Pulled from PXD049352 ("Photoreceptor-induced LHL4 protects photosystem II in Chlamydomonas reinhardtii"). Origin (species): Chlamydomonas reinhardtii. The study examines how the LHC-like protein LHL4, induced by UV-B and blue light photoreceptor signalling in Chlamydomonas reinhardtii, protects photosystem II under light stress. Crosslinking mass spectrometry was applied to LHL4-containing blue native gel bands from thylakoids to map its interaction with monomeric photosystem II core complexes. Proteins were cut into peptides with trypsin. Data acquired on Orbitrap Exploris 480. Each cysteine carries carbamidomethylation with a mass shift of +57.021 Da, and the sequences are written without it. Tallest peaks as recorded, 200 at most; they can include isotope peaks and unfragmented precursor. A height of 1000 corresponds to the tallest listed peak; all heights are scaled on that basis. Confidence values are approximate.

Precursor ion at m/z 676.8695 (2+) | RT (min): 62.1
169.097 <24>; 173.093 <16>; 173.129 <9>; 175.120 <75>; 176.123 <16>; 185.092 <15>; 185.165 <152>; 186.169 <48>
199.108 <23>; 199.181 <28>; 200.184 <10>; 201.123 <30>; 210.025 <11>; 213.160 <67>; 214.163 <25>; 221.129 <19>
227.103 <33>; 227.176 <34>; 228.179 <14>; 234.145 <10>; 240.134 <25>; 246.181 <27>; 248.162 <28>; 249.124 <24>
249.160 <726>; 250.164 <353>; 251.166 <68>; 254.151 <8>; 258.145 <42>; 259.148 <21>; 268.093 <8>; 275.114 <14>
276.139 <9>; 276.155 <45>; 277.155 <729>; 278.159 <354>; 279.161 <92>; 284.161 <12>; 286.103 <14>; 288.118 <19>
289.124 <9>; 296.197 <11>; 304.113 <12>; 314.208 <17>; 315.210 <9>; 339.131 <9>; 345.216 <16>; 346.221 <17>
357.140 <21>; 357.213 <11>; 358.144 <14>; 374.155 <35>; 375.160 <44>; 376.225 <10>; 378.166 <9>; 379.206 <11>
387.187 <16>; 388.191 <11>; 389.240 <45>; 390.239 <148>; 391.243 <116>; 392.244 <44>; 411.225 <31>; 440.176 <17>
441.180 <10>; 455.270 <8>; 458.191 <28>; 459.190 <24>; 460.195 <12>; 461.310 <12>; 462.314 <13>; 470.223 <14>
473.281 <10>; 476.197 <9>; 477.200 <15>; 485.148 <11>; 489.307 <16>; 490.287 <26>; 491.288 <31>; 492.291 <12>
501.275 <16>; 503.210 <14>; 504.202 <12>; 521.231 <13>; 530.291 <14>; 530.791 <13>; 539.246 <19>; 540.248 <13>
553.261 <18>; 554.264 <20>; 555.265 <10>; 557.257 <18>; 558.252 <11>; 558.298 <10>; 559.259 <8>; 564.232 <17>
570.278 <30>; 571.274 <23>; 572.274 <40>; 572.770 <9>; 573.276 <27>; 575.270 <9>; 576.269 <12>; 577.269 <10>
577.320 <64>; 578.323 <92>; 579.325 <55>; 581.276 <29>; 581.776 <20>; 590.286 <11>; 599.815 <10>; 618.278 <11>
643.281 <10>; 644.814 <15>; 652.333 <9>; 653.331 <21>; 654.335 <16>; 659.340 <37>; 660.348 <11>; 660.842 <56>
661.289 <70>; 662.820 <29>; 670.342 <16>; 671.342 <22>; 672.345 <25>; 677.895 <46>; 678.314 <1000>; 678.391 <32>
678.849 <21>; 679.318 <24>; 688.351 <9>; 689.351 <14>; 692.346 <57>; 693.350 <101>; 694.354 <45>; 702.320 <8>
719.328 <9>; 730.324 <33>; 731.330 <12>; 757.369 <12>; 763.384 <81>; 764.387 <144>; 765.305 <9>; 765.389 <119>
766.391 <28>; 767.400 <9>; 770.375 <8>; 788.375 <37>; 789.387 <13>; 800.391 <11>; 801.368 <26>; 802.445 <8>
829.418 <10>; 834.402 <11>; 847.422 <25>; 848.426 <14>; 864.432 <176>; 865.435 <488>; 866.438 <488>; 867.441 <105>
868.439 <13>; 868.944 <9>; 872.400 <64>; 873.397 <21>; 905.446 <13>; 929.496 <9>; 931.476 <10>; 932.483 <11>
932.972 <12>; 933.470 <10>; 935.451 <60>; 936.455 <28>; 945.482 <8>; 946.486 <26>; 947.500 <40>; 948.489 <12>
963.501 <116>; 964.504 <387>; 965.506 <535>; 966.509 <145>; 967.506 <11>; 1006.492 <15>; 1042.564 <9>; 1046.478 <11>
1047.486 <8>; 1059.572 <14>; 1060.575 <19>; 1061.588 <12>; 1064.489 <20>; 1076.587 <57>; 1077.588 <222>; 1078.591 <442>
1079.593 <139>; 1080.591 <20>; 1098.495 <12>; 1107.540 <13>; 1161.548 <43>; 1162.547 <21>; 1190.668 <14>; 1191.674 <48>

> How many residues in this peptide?
Its length is 12 residues.

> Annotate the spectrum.
276.155 is y2 | 389.240 is y3 | 490.287 is y4 | 577.320 is y5 | 692.346 is y6 | 763.384 is y7 | 864.432 is y8 | 963.501 is y9 | 1076.587 is y10 | 277.155 is b2 | 390.239 is b3 | 489.307 is b4 | 964.504 is b9 | 1077.588 is b10 | 258.145 is y2-H2O | 945.482 is y9-H2O | 946.486 is b9-H2O | 1059.572 is b10-H2O | 249.160 is a2 | 461.310 is a4 | 173.093 is int. TA | 173.129 is int. VT-CO | 185.165 is int. IV-CO | 199.181 is int. LI-CO | 201.123 is int. VT | 213.160 is int. IV | 227.176 is int. LI | 286.103 is int. DST-H2O | 288.118 is int. TAD | 296.197 is int. IVT-H2O | 304.113 is int. DST | 314.208 is int. IVT | 387.187 is int. VTAD | 186.169 is int. IV-CO isotope | 200.184 is int. LI-CO isotope | 214.163 is int. IV isotope | 289.124 is int. TAD isotope | 1060.575 is b10-H2O isotope

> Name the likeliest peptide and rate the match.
{"YLIVTADSTIEK": "99%"}

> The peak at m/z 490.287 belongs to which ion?
Ion y4 is the peak at m/z 490.287: the last 4 residues (TIEK), charge 1+.

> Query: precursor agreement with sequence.
The calculated m/z comes out at 676.8690, for an error of +0.7 ppm.

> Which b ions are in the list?
b2, b3, b4, b9 and b10.

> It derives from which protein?
Cytochrome b6-f complex iron-sulfur subunit, chloroplastic (petC, P49728), residues 116 to 127.